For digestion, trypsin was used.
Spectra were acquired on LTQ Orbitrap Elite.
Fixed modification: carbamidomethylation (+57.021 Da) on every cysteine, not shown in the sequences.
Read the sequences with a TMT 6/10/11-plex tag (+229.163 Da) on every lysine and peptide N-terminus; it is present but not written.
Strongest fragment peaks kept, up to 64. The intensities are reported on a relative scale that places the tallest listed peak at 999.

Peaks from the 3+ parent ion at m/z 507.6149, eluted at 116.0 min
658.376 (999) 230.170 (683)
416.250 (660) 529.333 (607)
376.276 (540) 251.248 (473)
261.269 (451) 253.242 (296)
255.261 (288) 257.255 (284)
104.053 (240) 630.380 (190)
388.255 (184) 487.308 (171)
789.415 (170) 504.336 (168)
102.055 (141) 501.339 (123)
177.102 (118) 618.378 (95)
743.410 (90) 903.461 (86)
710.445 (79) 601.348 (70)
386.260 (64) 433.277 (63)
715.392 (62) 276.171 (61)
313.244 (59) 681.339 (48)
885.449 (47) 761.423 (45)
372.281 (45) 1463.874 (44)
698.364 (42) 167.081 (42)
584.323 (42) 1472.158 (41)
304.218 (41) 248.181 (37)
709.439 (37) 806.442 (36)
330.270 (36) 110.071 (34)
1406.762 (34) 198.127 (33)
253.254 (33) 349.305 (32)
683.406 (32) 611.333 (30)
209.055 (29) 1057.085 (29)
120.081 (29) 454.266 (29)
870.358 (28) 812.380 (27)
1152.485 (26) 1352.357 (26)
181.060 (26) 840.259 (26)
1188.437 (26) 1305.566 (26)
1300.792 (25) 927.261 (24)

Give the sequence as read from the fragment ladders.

Charge 3+ and m/z 507.6149 put the neutral mass of the precursor at 1519.823 Da.

The y-ion series, read from the C-terminus, with a start of 19.018 (water plus a proton):
y1 376.276: +357.258 = K(+229.16)
y2 504.336: +128.060 = Q
y3 618.378: +114.042 = N
Going from the last y ion to the whole peptide (MH+): 902.45 = a gap of unknown composition

Starting from a proton (1.007), the b series reads from the N-terminus:
b1 416.250: +415.243 = W with the terminal +229.16
b2 529.333: +113.083 = L/I
b3 658.376: +129.043 = E
b4 789.415: +131.039 = M
b5 903.461: +114.046 = N
Mass difference, last b ion to MH+ minus H2O: 599.36 = a gap of unknown composition

The match is the peptide WIEMNNQK. Its calculated mass is 1519.822 Da. The masses do not tell L from I, so that choice is not read from the ladders.

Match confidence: confident
What each peak is:
* 376.276 = y1 +K
* 504.336 = y2 +Q
* 618.378 = y3 +N
* 416.250 = b1 +W
* 529.333 = b2 +I
* 658.376 = b3 +E
* 789.415 = b4 +M
* 903.461 = b5 +N
* 487.308 = y2-NH3
* 601.348 = y3-NH3
* 715.392 = y4-NH3
* 885.449 = b5-H2O
* 388.255 = a1
* 501.339 = a2
* 630.380 = a3
* 761.423 = a4
* 102.055 = E immonium
* 104.053 = M immonium
* 230.170 = tag ion